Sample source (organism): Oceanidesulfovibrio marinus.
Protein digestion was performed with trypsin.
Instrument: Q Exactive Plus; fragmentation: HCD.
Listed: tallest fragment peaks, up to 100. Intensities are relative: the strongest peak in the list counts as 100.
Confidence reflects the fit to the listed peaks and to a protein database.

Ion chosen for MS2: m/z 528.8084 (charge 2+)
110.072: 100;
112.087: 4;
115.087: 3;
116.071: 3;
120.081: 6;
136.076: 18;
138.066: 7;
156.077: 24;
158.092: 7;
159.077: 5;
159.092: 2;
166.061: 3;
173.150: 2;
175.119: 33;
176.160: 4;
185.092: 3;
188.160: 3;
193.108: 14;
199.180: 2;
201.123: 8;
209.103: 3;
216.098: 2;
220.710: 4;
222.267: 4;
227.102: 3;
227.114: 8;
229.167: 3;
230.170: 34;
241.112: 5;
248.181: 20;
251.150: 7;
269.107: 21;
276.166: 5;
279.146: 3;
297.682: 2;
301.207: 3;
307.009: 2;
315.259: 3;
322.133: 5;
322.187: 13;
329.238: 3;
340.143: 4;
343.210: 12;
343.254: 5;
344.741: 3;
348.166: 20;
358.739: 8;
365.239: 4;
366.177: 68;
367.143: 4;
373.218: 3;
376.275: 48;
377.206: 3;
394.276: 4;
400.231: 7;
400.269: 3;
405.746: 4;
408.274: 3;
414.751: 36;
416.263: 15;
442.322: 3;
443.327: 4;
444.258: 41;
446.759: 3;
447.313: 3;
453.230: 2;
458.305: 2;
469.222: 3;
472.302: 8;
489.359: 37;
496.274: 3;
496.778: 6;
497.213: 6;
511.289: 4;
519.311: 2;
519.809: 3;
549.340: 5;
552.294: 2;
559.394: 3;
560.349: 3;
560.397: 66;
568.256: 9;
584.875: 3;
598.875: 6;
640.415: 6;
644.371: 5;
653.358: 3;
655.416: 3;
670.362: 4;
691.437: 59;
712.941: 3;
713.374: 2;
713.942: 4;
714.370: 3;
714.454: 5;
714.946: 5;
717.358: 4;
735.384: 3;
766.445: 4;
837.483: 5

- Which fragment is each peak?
  376.275  y1 +K[TMT6plex]
489.359  y2 +I
560.397  y3 +A
691.437  y4 +M
414.751  y5++ +H
366.177  b3 +DLH
497.213  b4 +M
568.256  b5 +A
348.166  b3-H2O
201.123  a2
469.222  a4
241.112  int. HM-CO
251.150  int. LH
269.107  int. HM
340.143  int. HMA
453.230  int. LHMA
110.072  H immonium
230.170  whole tag

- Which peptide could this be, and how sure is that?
  DLHMAIK[TMT6plex] (confidence 95%)

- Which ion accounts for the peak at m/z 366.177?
  The peak at m/z 366.177 is b3: the first 3 residues (DLH), charge 1+.

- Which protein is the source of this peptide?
  Catalase (E8L03_01040, A0ABX6NAH3), residues 244 to 250 (other genes whose proteins hold it: 1).

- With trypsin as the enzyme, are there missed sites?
  None were missed.